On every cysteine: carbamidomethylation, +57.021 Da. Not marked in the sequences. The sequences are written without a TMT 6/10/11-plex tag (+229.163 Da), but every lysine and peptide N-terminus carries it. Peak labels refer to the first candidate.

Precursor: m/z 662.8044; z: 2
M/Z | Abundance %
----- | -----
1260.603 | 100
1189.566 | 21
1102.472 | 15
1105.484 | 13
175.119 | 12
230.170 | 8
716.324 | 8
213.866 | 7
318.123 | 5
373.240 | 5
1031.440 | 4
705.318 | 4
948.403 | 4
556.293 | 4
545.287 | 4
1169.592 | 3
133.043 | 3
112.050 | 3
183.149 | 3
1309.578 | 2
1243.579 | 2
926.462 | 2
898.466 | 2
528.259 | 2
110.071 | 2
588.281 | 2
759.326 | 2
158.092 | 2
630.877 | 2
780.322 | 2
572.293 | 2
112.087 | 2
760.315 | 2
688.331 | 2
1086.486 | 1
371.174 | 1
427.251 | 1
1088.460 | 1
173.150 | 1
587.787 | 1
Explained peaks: {"R-NH3 immonium": 112.087, "C(cam) immonium": 133.043, "y1-NH3": 158.092, "y1": 175.119, "intact tag": 230.170, "y2-NH3": 318.123, "b2-CH4SO": 427.251, "y4-NH3": 528.259, "y4": 545.287, "b3-CH4SO": 556.293, "y5": 705.318, "b4-CH4SO": 716.324, "b4": 780.322, "b6-CH4SO": 926.462, "y7": 948.403, "b7-CH4SO": 1086.486}
ID: M[+15.9949]NECPICR, high, 90%
Mods: oxidation on M1
Molecular formula: C49[13C]4H90N15[15N]O17S3
Explained intensity: 24%
Backbone bonds with an ion: 4 of 7
From protein: E3 ubiquitin-protein ligase rififylin (RFFL, Q8WZ73)
Precursor neutral mass: 1323.594 Da
Order taken from the database: N2-E3, P5-C7

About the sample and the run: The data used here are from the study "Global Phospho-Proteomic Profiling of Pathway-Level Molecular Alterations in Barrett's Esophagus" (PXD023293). Sample origin: Homo sapiens. Conditions of this sample: material: esophageal biopsy; multiplexed: Barrett's esophagus, paired adjacent normal and non-Barrett's control biopsies. Protease used: trypsin. Data were collected on Q Exactive HF-X. Fragments with a clear isotope pattern were recalculated as singly charged ions.